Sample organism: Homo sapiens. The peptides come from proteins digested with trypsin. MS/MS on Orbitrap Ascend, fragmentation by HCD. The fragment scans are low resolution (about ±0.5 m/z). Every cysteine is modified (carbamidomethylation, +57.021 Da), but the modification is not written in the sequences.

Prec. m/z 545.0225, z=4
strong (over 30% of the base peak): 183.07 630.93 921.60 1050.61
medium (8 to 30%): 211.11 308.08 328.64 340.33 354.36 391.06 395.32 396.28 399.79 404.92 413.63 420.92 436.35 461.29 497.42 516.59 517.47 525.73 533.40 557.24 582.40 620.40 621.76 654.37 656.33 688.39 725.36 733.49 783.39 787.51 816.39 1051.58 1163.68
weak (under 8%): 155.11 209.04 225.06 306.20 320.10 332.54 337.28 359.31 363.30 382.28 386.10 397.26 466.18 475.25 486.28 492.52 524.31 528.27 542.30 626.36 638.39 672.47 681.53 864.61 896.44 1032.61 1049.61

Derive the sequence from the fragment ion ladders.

Taking the precursor at m/z 545.0225 with its charge of 4+, we get a neutral mass of 2176.061 Da.

y ions, from the C-terminus, starting at water plus a proton (19.018):
y 155.11: +136.09 = an open gap
y 396.28: +241.17 = a gap that could be K/Q + L/I
y 533.40: +137.12 = H
y 620.40: +87.00 = S
y 733.49: +113.09 = L/I
y 864.61: +131.12 = M
y 921.60: +56.99 = G
y 1050.61: +129.01 = E
y 1163.68: +113.07 = L/I
What is left from the last y ion to MH+: 1013.39 = an open gap

Stepping through the b ions from the N-terminus, beginning from a proton (1.007):
b 308.08: +307.07 = a gap that could be C(+57.02) + F, or C(+57.02) + M(+15.99)
b 395.32: +87.24 = S
b 542.30: +146.98 = F
b 656.33: +114.03 = N
b 816.39: +160.06 = C(+57.02)

Joining the ladders at b 816.39 and y 1163.68: 198.01 = a gap that could be P + T, or V + V

Result: <gap 307.07>SFNC<gap 198.01>LEGMLSH<gap 241.17><gap 136.09>, incomplete where a mass is shown. L stands for leucine or isoleucine, which have the same mass.

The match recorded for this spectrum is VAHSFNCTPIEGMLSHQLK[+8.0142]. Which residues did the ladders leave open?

307.07 Da is VAH, whose residues add up to 307.164.
198.01 Da is TP, whose residues add up to 198.100.
241.17 Da is QL, whose residues add up to 241.143.
136.09 Da is K[+8.0142], whose residues add up to 136.109.
Its calculated mass is 2176.065 Da, and the precursor gives 2176.061.

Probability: 0.99
Peak annotations: 155.11 -> y(1); 308.08 -> b(3); 328.64 -> b(6) 2+; 395.32 -> b(4); 396.28 -> y(3); 420.92 -> y(11) 3+; 461.29 -> y(8) 2+; 524.31 -> b(5)-H2O; 525.73 -> y(9) 2+; 533.40 -> y(4); 542.30 -> b(5); 582.40 -> y(10) 2+; 620.40 -> y(5); 630.93 -> y(11) 2+; 638.39 -> b(6)-H2O; 656.33 -> b(6); 672.47 -> y(12)-H2O 2+; 681.53 -> y(12) 2+; 733.49 -> y(6); 816.39 -> b(7); 864.61 -> y(7); 921.60 -> y(8); 1032.61 -> y(9)-H2O; 1050.61 -> y(9); 1051.58 -> y(9) iso1; 1163.68 -> y(10)